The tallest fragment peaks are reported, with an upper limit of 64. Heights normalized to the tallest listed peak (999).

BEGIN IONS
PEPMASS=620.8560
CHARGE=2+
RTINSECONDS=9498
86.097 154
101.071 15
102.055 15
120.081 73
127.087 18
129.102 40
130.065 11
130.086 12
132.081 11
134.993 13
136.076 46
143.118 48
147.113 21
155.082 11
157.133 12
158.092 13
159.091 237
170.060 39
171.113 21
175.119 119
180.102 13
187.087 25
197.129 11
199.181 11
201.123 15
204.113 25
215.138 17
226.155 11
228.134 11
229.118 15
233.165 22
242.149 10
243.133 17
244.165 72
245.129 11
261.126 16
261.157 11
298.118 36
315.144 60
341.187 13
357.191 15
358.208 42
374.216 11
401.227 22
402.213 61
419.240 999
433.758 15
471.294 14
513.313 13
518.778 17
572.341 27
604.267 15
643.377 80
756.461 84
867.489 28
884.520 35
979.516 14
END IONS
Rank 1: GLWQLATLNPK [almost certain, 99%]
Molecular formula: C58H93N15O15
Calculated mass: 1239.6976 Da
Precursor mass error: -0.1 ppm
Matched intensity: 34%
Bond coverage: 9 of 10
Observed mass: 1239.697 Da
Residues whose order the peaks leave open: G1-L2
Assignments:
m/z 86.097: imm. L/I
m/z 101.071: imm. Q
m/z 129.102: y1-18
m/z 130.086: y1-17
m/z 143.118: a2
m/z 147.113: y1
m/z 159.091: imm. W
m/z 171.113: b2
m/z 226.155: y2-18
m/z 244.165: y2
m/z 357.191: b3
m/z 358.208: y3
m/z 433.758: y8-18^2
m/z 471.294: y4
m/z 572.341: y5
m/z 643.377: y6
m/z 756.461: y7
m/z 867.489: y8-17
m/z 884.520: y8

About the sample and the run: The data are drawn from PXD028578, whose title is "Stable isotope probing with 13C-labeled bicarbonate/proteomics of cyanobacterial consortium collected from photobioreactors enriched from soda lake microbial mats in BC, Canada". The sample analysed here came from Phormidium sp. OSCR. Experimental condition: material: cell pellet; treatment: 13C-bicarbonate (2% 13C); setting: stirred photobioreactor, 16:8 h light:dark. The peptides result from digestion with trypsin. Instrument: Q Exactive (fragmentation by HCD).